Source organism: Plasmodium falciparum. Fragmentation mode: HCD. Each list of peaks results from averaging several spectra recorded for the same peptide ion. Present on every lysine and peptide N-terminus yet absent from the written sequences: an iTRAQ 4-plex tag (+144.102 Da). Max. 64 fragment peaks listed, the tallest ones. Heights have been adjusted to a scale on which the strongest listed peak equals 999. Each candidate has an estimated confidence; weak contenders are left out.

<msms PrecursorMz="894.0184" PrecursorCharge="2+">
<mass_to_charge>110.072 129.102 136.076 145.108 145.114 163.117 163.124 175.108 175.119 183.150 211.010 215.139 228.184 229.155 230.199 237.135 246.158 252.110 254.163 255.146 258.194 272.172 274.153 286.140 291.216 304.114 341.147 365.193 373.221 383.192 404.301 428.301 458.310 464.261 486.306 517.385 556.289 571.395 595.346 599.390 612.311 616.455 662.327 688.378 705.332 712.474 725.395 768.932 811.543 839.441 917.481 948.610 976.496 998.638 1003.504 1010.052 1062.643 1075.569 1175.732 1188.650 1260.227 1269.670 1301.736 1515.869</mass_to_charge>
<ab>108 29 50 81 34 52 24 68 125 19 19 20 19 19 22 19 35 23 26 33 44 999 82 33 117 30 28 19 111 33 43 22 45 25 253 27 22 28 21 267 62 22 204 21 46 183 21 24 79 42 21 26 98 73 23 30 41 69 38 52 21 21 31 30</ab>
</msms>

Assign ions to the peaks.
y1 at 175.119 | y2 at 272.172 | y5 at 612.311 | y6 at 725.395 | y7 at 839.441 | y8 at 976.496 | y9 at 1075.569 | y10 at 1188.650 | y11 at 1301.736 | b1 at 274.153 | b2 at 373.221 | b3 at 486.306 | b4 at 599.390 | b5 at 712.474 | b6 at 811.543 | b7 at 948.610 | b8 at 1062.643 | b9 at 1175.732 | b12 at 1515.869 | y2-H2O at 254.163 | y2-NH3 at 255.146 | a1 at 246.158 | a3 at 458.310 | a4 at 571.395 | internal-VH at 237.135 | internal-HN at 252.110 | internal-PQD at 341.147 | internal-HNL at 365.193 | internal-LVHN at 464.261 | imm. H at 110.072 | tag ion at 145.108

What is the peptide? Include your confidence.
{"EVLLLVHNLPQDPR": "99%"}